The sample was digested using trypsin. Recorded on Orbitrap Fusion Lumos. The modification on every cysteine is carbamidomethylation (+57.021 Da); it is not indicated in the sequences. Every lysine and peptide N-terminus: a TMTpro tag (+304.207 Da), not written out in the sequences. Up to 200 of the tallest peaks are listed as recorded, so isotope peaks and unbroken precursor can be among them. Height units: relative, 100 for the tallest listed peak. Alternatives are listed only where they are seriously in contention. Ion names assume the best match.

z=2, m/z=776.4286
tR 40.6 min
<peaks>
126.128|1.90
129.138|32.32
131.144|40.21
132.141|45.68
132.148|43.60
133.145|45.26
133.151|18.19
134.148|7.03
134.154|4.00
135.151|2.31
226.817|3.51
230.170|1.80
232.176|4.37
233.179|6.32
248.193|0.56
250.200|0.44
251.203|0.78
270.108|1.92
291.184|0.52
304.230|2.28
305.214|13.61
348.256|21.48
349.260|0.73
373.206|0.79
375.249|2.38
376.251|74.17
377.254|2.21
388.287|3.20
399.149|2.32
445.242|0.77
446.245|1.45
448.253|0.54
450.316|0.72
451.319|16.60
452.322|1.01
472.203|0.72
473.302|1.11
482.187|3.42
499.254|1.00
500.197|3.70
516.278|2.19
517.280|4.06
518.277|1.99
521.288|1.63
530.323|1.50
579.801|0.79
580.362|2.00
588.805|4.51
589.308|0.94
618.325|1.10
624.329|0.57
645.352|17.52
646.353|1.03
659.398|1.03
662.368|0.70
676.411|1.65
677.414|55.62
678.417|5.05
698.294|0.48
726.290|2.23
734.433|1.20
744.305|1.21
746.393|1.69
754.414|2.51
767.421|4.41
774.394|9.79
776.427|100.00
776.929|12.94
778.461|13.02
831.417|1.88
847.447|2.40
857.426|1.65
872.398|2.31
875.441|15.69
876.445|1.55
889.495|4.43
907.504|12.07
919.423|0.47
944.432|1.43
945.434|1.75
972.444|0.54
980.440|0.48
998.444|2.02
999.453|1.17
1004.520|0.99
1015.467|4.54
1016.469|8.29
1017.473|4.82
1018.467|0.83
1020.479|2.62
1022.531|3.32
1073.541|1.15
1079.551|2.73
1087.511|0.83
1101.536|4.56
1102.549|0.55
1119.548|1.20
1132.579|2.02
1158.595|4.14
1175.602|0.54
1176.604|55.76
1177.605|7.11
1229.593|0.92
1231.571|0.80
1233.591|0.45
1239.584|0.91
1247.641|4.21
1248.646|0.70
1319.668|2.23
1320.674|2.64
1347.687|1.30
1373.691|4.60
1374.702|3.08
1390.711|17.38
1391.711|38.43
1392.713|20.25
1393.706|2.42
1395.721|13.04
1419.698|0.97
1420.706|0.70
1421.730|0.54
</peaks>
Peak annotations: 126.128 reporter; 129.138 reporter; 131.144 reporter; 132.141 reporter; 132.148 reporter; 133.145 reporter; 133.151 reporter; 134.148 reporter; 134.154 reporter; 135.151 reporter; 270.108 PGD internal; 305.214 cleaved tag; 348.256 a1; 349.260 a1 M+1; 376.251 b1; 377.254 b1 M+1; 399.149 PGDE internal; 451.319 y1; 452.322 y1 M+1; 473.302 b2; 500.197 PGDET internal; 530.323 b3; 579.801 y8-18^2+; 580.362 y2; 588.805 y8^2+; 589.308 y8^2+ M+1; 645.352 b4; 646.353 b4 M+1; 659.398 y3-18; 677.414 y3; 678.417 y3 M+1; 767.421 precursor-18^2+; 774.394 b5; 776.427 precursor^2+; 776.929 precursor^2+ M+1; 778.461 y4; 847.447 a6; 857.426 b6-18; 875.441 b6; 876.445 b6 M+1; 889.495 y5-18; 907.504 y5; 1004.520 y6-18; 1022.531 y6; 1073.541 a8; 1079.551 y7; 1101.536 b8; 1102.549 b8 M+1; 1158.595 y8-18; 1176.604 y8; 1177.605 y8 M+1
ID: APGDETPEK
Conf.: firm
Formula: C55[13C]14H112N12[15N]4O23
Theoretical neutral mass: 1550.8437 Da
Mass error: -0.7 ppm
Measured neutral mass: 1550.843 Da
Residues whose order the peaks leave open: none